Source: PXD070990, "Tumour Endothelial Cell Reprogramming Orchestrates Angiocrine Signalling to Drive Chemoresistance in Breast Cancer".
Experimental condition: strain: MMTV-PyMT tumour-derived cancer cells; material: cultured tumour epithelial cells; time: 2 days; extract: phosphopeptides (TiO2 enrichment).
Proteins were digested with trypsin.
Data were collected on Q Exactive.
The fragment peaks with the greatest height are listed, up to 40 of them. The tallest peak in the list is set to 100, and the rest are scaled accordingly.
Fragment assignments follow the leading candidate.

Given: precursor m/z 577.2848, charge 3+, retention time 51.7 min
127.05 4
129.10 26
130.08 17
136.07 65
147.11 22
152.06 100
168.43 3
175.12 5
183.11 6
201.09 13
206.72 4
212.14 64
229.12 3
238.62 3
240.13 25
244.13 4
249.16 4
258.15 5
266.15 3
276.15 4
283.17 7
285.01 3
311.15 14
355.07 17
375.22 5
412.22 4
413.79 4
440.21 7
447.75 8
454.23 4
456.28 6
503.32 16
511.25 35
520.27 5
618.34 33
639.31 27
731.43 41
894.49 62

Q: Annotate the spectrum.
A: y1 147.11, y2 276.15, y3 375.22, y4 503.32, y5 618.34, y6 731.43, y7 894.49, y7^2 447.75, y1-H2O 129.10, y1-NH3 130.08, y2-H2O 258.15, b2-H3PO4 127.05, b3-H3PO4 240.13, b5-H3PO4 440.21, b6-H3PO4 511.25, b7-H3PO4 639.31, internal-AE 201.09, internal-LD 229.12, internal-DK 244.13, internal-LDKV 456.28, internal-YLDK 520.27

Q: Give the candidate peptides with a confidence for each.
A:
- GS(ph)LAEAQVYLDKVEK 99%

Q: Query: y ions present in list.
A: y1, y2, y3, y4, y5, y6 and y7.

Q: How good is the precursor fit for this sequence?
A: The error is -0.6 ppm, given a calculated m/z of 577.2851.

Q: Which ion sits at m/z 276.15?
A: Ion: y2. m/z: 276.15. Corresponds to the last 2 residues (EK), charge 1+.